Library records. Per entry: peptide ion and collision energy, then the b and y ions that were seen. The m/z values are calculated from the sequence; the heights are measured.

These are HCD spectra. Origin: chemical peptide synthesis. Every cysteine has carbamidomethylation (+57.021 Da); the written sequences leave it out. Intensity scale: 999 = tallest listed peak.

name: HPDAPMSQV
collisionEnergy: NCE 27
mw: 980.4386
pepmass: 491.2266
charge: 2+
mz_array: [118.086, 235.119, 246.145, 259.622, 325.142, 333.177, 368.658, 421.183, 518.236, 649.276, 736.308, 864.367]
intensity_array: [250, 180, 110, 360, 110, 110, 140, 509, 160, 999, 300, 370]
annotation: ["y1", "b2", "y2", "b5 2+", "b6 2+", "y3", "b7 2+", "b4", "b5", "b6", "b7", "b8"]

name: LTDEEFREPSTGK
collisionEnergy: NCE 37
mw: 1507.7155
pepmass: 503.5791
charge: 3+
mz_array: [147.113, 204.134, 215.139, 305.182, 387.709, 392.214, 461.243, 489.267, 525.764, 590.286, 618.309, 647.799, 698.323, 735.320, 774.410, 921.479, 1020.463, 1050.521, 1179.564, 1294.591]
intensity_array: [539, 999, 270, 490, 20, 150, 320, 559, 180, 490, 80, 749, 739, 20, 180, 340, 20, 280, 150, 30]
annotation: ["y1", "y2", "b2", "y3", "y7 2+", "y4", "y8 2+", "y5", "y9 2+", "y10 2+", "y6", "y11 2+", "y12 2+", "b6", "y7", "y8", "b8", "y9", "y10", "y11"]

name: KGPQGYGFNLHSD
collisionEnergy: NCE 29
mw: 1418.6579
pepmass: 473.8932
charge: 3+
mz_array: [134.045, 186.124, 206.121, 221.077, 234.632, 283.176, 293.135, 316.164, 344.674, 358.136, 366.669, 411.235, 468.257, 471.220, 475.230, 476.712, 585.263, 631.320, 688.341, 732.331, 789.353, 835.410, 949.453, 952.416, 1009.437]
intensity_array: [80, 40, 70, 40, 60, 20, 30, 30, 50, 679, 140, 130, 859, 310, 60, 40, 959, 320, 999, 250, 689, 140, 30, 30, 40]
annotation: ["y1", "b2", "b4 2+", "y2", "b5 2+", "b3", "y5 2+", "b6 2+", "b7 2+", "y3", "y6 2+", "b4", "b5", "y4", "b9 2+", "y8 2+", "y5", "b6", "b7", "y6", "y7", "b8", "b9", "y8", "y9"]

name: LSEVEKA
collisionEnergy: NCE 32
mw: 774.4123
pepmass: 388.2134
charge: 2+
mz_array: [201.123, 218.150, 288.155, 330.166, 347.193, 429.234, 446.261, 575.304, 662.336]
intensity_array: [579, 999, 20, 60, 460, 10, 370, 320, 909]
annotation: ["b2", "y2", "y5 2+", "b3", "y3", "b4", "y4", "y5", "y6"]

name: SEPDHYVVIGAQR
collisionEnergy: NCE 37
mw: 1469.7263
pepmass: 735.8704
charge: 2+
mz_array: [175.119, 217.082, 303.178, 374.215, 431.236, 521.793, 544.320, 566.221, 579.307, 627.833, 643.389, 729.284, 742.457, 828.352, 905.520, 1042.579, 1157.606, 1254.659]
intensity_array: [190, 120, 20, 50, 300, 160, 290, 80, 40, 130, 539, 70, 999, 50, 889, 180, 90, 120]
annotation: ["y1", "b2", "y2", "y3", "y4", "y9 2+", "y5", "b5", "y10 2+", "y11 2+", "y6", "b6", "y7", "b7", "y8", "y9", "y10", "y11"]

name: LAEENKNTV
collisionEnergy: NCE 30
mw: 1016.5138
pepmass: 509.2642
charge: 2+
mz_array: [118.086, 185.128, 219.134, 314.171, 450.725, 575.315, 704.357, 799.394, 833.400, 904.437]
intensity_array: [619, 999, 210, 200, 140, 170, 220, 110, 609, 350]
annotation: ["y1", "b2", "y2", "b3", "b8 2+", "y5", "y6", "b7", "y7", "y8"]

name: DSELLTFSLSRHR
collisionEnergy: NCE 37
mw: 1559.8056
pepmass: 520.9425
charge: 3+
mz_array: [175.119, 203.066, 312.178, 332.109, 378.217, 451.751, 502.275, 555.311, 558.817, 615.359, 679.881, 723.397, 755.427, 902.495, 1003.543]
intensity_array: [569, 210, 160, 230, 100, 210, 749, 60, 999, 739, 380, 50, 50, 70, 40]
annotation: ["y1", "b2", "y2", "b3", "y6 2+", "y7 2+", "y8 2+", "y4", "y9 2+", "y10 2+", "y11 2+", "y12 2+", "y6", "y7", "y8"]

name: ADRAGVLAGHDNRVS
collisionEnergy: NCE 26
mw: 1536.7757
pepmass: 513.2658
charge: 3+
mz_array: [364.178, 392.688, 428.207, 475.262, 532.268, 590.289]
intensity_array: [999, 999, 500, 500, 500, 500]
annotation: ["y6 2+", "y7 2+", "y8 2+", "y4", "b11 2+", "y5"]

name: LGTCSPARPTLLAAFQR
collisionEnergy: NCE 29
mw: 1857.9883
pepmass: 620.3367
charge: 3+
mz_array: [171.113, 175.119, 272.160, 296.664, 303.178, 353.206, 422.211, 432.191, 450.246, 508.798, 519.223, 521.283, 577.803, 586.849, 592.320, 622.367, 634.345, 669.864, 670.893, 705.404, 714.410, 794.425, 818.488, 843.414, 844.949, 873.459, 919.536, 1016.589, 1154.599]
intensity_array: [120, 50, 80, 20, 10, 30, 10, 20, 60, 20, 20, 150, 50, 30, 240, 40, 30, 20, 969, 130, 999, 679, 20, 10, 310, 909, 20, 60, 20]
annotation: ["b2", "y1", "b3", "y5 2+", "y2", "y6 2+", "b8 2+", "b4", "y3", "y9 2+", "b5", "y4", "b11 2+", "y10 2+", "y5", "y11 2+", "b12 2+", "b13 2+", "y12 2+", "y6", "y13 2+", "y14 2+", "y7", "b8", "y15 2+", "y16 2+", "y8", "y9", "b11"]

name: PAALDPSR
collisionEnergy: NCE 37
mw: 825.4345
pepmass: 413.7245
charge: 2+
mz_array: [169.097, 175.119, 240.134, 359.204, 474.231, 587.315, 658.352, 729.389]
intensity_array: [240, 180, 140, 999, 30, 40, 160, 210]
annotation: ["b2", "y1", "b3", "y3", "y4", "y5", "y6", "y7"]

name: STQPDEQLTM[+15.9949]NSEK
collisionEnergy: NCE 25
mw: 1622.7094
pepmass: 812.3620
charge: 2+
mz_array: [147.113, 189.087, 276.155, 317.146, 363.187, 477.230, 624.266, 654.293, 658.268, 718.322, 725.313, 768.846, 786.326, 838.398, 899.411, 966.456, 1095.499, 1210.526, 1307.578, 1435.637]
intensity_array: [20, 50, 20, 100, 30, 40, 70, 829, 30, 240, 160, 10, 30, 110, 40, 90, 60, 40, 999, 20]
annotation: ["y1", "b2", "y2", "b3", "y3", "y4", "y5", "y11 2+", "b6", "y12 2+", "y6", "y13 2+", "b7", "y7", "b8", "y8", "y9", "y10", "y11", "y12"]

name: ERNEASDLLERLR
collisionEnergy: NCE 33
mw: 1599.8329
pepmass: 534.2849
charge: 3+
mz_array: [175.119, 222.656, 265.122, 286.151, 287.177, 288.203, 343.719, 400.261, 401.670, 457.775, 458.212, 501.291, 536.809, 573.347, 600.274, 601.330, 657.326, 658.352, 713.868, 802.333, 915.417, 1157.543]
intensity_array: [130, 140, 10, 40, 20, 30, 30, 999, 30, 20, 20, 60, 170, 30, 30, 70, 80, 200, 50, 400, 70, 20]
annotation: ["y1", "y3 2+", "b4 2+", "b2", "y4 2+", "y2", "y5 2+", "y6 2+", "b7 2+", "y7 2+", "b8 2+", "y8 2+", "y9 2+", "y4", "b5", "y10 2+", "b11 2+", "y11 2+", "b12 2+", "b7", "b8", "b10"]

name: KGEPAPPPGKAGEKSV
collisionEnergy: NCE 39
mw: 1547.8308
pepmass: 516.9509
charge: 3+
mz_array: [118.086, 186.124, 205.118, 242.132, 290.658, 315.166, 333.213, 412.219, 436.745, 462.256, 483.256, 485.272, 519.277, 533.798, 580.309, 590.314, 617.843, 672.867, 677.362, 718.409, 775.431, 831.436, 872.484, 969.536, 1066.589]
intensity_array: [40, 40, 90, 20, 80, 160, 40, 90, 50, 10, 999, 190, 30, 180, 110, 60, 10, 20, 20, 20, 60, 20, 240, 130, 40]
annotation: ["y1", "b2", "y2", "b5 2+", "b6 2+", "b3", "y3", "b4", "y9 2+", "y4", "b5", "y10 2+", "y5", "y11 2+", "b6", "y6", "y13 2+", "b14 2+", "b7", "y7", "y8", "b9", "y9", "y10", "y11"]

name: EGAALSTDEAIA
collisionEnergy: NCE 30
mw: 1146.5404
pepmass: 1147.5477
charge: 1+
mz_array: [258.108, 329.146, 442.230, 529.262, 745.336, 874.379, 945.416, 1058.500]
intensity_array: [649, 999, 809, 360, 939, 669, 859, 210]
annotation: ["b3", "b4", "b5", "b6", "b8", "b9", "b10", "b11"]